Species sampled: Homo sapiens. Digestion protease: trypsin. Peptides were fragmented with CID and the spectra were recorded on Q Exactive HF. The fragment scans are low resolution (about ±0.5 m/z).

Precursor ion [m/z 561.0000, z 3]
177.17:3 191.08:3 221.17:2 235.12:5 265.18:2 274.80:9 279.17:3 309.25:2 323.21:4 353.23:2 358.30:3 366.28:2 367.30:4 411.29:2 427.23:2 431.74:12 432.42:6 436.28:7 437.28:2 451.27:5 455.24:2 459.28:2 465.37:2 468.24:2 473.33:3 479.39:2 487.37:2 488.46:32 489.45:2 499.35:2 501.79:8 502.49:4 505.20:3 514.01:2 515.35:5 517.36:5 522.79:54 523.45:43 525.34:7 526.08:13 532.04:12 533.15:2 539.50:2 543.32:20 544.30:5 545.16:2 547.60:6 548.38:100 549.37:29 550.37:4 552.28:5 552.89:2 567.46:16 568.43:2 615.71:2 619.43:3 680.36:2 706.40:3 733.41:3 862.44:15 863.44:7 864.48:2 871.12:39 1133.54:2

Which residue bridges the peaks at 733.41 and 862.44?
Between the peaks lies a gap of 129.03, matching glutamate (E), for which the residue mass is 129.04.

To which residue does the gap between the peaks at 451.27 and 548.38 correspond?
The spacing of 97.11 matches proline (P), whose residue mass is 97.05.

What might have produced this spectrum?
- [TMTpro]-MPSLEISAPK[TMTpro]: 99%

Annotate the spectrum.
- 274.80: y2++
- 431.74: b5++
- 436.28: b1+
- 437.28: b1+ isotope
- 451.27: y1+
- 488.46: b6++
- 515.35: b2-H2O+
- 532.04: b7++
- 548.38: y2+
- 549.37: y2+ isotope
- 567.46: b8++
- 619.43: y3+
- 706.40: y4+
- 733.41: b4+
- 862.44: b5+
- 863.44: b5+ isotope
- 1133.54: b8+

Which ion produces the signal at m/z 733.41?
It is b4+ at m/z 733.41: the first 4 residues (MPSL), charge 1+.